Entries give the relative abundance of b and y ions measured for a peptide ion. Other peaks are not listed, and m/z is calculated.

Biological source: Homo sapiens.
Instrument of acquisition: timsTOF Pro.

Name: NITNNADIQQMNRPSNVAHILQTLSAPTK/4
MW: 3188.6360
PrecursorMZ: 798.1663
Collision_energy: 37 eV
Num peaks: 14
329.182 54 b3
345.213 100 y3
616.366 41 y6
717.414 83 y7
757.362 64 b13++
845.473 44 y8
958.557 43 y9
991.479 72 b18++
1071.641 65 y10
1173.093 43 b21++
1208.700 44 y11
1281.677 46 y23++
1317.195 37 y24++
1374.217 28 y25++

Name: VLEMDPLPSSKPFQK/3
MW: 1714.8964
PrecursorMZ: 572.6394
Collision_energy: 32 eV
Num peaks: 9
213.160 100 b2
519.293 68 y4
564.824 84 y10++
685.323 92 b6
734.420 32 y6
821.452 56 y7
918.504 100 y8
1031.588 27 y9
1128.641 51 y10

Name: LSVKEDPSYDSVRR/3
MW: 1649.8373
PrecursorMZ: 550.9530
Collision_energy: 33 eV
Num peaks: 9
490.251 89 y8++
547.765 67 y9++
612.286 100 y10++
632.347 46 y5
676.334 66 y11++
725.868 94 y12++
769.409 69 b7
882.443 50 y7
979.496 38 y8

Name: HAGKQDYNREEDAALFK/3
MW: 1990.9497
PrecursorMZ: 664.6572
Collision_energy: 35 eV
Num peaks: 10
294.181 65 y2
549.340 31 y5
637.305 100 b6
664.366 31 y6
722.316 38 b12++
793.353 54 b14++
800.369 25 b7
849.895 42 b15++
892.434 21 y15++
922.452 35 y8

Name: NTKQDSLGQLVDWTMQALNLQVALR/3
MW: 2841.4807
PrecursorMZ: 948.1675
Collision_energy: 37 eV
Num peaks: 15
359.240 93 y3
458.309 43 y4
650.331 48 b12++
743.370 76 b13++
772.424 100 y13++
787.394 27 b7
813.494 9 y7
844.416 66 b8
923.444 86 b16++
926.578 86 y8
958.962 11 b17++
997.615 59 y9
1125.674 38 y10
1193.097 99 b21++
1357.762 44 y12